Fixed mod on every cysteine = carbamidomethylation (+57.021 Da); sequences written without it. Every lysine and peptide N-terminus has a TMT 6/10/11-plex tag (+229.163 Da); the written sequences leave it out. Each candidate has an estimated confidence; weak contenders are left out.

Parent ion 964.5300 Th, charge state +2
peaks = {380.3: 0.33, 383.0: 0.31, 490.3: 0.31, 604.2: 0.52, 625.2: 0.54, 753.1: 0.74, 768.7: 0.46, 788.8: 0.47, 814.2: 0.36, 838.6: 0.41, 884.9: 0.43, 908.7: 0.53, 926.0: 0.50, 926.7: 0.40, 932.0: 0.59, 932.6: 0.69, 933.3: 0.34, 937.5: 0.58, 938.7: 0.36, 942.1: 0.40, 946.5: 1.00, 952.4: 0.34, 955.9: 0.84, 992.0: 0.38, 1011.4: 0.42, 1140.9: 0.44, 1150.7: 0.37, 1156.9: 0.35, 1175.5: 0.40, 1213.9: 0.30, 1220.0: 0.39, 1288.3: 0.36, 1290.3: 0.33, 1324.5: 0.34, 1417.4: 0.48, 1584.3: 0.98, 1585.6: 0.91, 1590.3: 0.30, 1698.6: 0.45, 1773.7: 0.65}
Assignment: NPALQEEEALNNK (98%)
Formula: C77[13C]8H140N20[15N]2O28 | Monoisotopic mass: 1927.0417 Da | Precursor error: +2.0 ppm | Explained intensity: 17% | Bonds covered: 5 of 12 | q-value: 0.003
Ion assignments: precursor-18^2+ (955.9), b4 (625.2), y3 (604.2), b7 (1011.4), y8 (1175.5), b10 (1324.5), y2 (490.3)

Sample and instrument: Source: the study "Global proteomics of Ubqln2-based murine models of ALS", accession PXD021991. The study's record names Homo sapiens and Mus musculus. Sample conditions: material: hippocampus; tmt channels: Ubqln2 knockout and wild type littermates mixed; method: TMT10-plex SPS-MS3, Orbitrap Fusion; fraction: 9. Proteins were proteolysed with trypsin. Peptide fragmentation: CID. Fragment m/z values are accurate only to about 0.5.